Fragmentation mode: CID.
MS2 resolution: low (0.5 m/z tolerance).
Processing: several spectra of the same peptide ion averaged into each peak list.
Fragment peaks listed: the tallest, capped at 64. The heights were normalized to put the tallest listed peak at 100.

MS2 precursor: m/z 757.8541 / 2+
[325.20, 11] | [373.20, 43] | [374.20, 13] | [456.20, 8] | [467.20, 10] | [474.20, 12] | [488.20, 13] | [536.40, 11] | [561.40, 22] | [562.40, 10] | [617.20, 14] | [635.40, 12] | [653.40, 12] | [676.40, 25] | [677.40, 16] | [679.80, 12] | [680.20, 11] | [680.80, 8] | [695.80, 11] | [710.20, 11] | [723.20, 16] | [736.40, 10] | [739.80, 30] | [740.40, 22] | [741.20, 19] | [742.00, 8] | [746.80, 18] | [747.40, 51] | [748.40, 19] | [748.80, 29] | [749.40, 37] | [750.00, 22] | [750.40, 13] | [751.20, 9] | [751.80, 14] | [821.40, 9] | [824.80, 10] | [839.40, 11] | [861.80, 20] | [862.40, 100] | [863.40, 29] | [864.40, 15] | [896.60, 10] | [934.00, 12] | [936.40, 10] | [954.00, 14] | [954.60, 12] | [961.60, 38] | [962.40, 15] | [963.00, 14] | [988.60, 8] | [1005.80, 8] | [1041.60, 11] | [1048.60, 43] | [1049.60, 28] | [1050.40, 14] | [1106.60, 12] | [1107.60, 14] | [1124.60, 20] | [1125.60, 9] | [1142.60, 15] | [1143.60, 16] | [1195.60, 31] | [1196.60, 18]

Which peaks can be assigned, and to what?
373.20 → y3
474.20 → y4
561.40 → y5
676.40 → y6
747.40 → y7
862.40 → y8
961.60 → y9
1048.60 → y10
1195.60 → y11
467.20 → b4
653.40 → b6
839.40 → b8
954.60 → b9
1041.60 → b10
1142.60 → b11
536.40 → b5-18
635.40 → b6-18
821.40 → b8-18
936.40 → b9-18
1124.60 → b11-18
748.80 → prec-18^2
374.20 → y3 iso1
562.40 → y5 iso1
748.40 → y7 iso1
863.40 → y8 iso1
962.40 → y9 iso1
1049.60 → y10 iso1
1125.60 → b11-18 iso1
1196.60 → y11 iso1

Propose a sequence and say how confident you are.
1) VGYFSVDADSTPEK (prob. 0.99)

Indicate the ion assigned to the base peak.
At m/z 862.40 the ion is y8, which denotes the last 8 residues (DADSTPEK), charge 1+.

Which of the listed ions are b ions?
b4, b6, b8, b9, b10 and b11.

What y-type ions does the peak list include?
y3, y4, y5, y6, y7, y8, y9, y10 and y11.

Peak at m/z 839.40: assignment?
m/z 839.40, ion b8, the first 8 residues (VGYFSVDA), charge 1+.